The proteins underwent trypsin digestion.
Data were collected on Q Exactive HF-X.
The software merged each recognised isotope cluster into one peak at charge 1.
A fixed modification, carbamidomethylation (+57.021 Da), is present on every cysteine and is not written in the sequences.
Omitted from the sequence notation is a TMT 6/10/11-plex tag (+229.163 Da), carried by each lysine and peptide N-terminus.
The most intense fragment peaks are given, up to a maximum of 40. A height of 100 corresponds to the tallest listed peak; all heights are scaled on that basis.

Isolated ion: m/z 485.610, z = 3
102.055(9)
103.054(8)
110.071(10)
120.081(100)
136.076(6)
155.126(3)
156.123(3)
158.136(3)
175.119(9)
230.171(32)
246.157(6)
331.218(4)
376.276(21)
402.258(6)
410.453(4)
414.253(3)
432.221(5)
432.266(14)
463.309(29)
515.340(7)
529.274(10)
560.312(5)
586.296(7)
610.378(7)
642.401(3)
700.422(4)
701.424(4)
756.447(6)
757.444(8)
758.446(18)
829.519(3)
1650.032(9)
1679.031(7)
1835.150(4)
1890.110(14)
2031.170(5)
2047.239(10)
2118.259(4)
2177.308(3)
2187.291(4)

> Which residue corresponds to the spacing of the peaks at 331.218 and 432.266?
Here the gap is 101.048, a match for threonine (T) with its residue mass of 101.048.

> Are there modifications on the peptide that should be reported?
No modification to report.

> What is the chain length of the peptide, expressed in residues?
Residue count: 13.

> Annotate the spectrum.
102.055: immonium E, 175.119: y1, 230.171: tag ion, 246.157: y2, 331.218: b1, 414.253: b2-H2O, 432.221: y4, 432.266: b2, 529.274: y5, 586.296: y6, 642.401: b4, 756.447: b6

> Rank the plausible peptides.
TTPLGGLGPGEAR, probability 0.99

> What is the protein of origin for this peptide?
Fibrosin-1-like protein (FBRSL1, Q9HCM7), residues 1019 to 1031.

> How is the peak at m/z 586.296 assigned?
m/z 586.296 corresponds to y6, i.e. the last 6 residues (GPGEAR), charge 1+.

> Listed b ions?
b1, b2, b4 and b6.

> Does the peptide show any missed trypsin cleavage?
Zero missed sites.